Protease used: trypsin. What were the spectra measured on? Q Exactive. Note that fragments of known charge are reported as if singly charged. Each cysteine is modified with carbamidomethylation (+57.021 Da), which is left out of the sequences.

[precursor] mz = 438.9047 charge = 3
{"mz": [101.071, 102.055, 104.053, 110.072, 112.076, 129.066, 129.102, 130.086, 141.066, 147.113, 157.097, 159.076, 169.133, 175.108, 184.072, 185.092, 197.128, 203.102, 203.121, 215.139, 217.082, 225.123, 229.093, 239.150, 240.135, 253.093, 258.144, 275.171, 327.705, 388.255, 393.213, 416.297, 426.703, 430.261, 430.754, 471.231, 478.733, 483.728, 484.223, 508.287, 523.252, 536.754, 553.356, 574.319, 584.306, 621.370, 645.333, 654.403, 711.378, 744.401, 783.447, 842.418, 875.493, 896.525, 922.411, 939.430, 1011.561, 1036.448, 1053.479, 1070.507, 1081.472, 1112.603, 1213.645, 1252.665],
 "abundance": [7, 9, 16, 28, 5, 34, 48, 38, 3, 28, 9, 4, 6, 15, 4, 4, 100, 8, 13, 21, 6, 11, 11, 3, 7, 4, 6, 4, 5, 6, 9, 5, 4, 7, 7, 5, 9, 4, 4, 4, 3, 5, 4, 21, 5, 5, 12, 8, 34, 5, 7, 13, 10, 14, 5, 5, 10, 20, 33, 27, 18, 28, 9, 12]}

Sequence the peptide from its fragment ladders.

Since the precursor at m/z 438.9047 has charge 3+, its neutral mass is 1313.692 Da.

y ions read from the C-terminal end; the starting point is water plus a proton (19.018):
y1 147.113: +128.095 = K
y3 416.297: +269.184 = a gap (could be L/I + R, in either order)
y4 553.356: +137.059 = H
y5 654.403: +101.047 = T
y6 783.447: +129.044 = E
y7 896.525: +113.078 = L/I
y8 1011.561: +115.036 = D
y9 1112.603: +101.042 = T
y10 1213.645: +101.042 = T
Delta mass, final y ion to intact peptide (MH+): 101.05 = T

Putting the steps together: TTTDLETH<269.184>K. This is not a full sequence. L stands for leucine or isoleucine, which have the same mass.

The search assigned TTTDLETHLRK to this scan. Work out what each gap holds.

269.184 Da is LR, whose residues add up to 269.185.
Peptide mass: 1313.694 Da (calculated).

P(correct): 99%
Peaks accounted for: [(129.102, "y1-H2O+"), (130.086, "y1-NH3+"), (147.113, "y1+"), (1112.603, "y9+"), (110.072, "H immonium"), (175.108, "a2+"), (896.525, "y7+"), (1011.561, "y8+"), (102.055, "E immonium"), (1213.645, "y10+"), (654.403, "y5+"), (203.102, "b2+"), (783.447, "y6+"), (416.297, "y3+"), (327.705, "y5++"), (185.092, "b2-H2O+"), (553.356, "y4+")]